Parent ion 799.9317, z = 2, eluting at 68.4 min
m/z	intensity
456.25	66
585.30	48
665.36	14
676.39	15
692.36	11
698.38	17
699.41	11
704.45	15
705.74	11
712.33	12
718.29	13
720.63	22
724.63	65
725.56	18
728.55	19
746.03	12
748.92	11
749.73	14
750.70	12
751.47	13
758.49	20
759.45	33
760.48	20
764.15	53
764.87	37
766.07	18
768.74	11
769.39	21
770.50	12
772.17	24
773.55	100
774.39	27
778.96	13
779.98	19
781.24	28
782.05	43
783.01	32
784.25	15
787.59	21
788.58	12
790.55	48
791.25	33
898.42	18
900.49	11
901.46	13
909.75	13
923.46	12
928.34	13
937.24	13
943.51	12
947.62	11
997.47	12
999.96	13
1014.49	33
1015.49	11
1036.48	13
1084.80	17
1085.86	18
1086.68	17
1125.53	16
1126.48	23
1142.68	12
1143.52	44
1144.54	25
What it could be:
1) GNSVVMIEALEPIAR | 0.90
Elemental formula: C69H119N19O22S
Calculated monoisotopic mass: 1597.8498 Da
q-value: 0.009
Precursor neutral mass: 1597.849 Da
Order not shown by the fragments: G1-V5, M6-I7, P12-R15
Identified fragments: y4 (456.25), y5 (585.30), y6 (698.38), y7 (769.39), y8 (898.42), y10 (1142.68), b9 (901.46), b10 (1014.49), b11 (1143.52), b10-NH3 (997.47), b11-NH3 (1126.48), b11-H2O or y10-NH3 (1125.53), p-H2O++ (790.55), y7 iso1 (770.50), b10 iso1 (1015.49), b11 iso1 (1144.54)

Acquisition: Protein cleavage by trypsin. Fragmentation: CID. The fragment scans are low resolution (about ±0.5 m/z).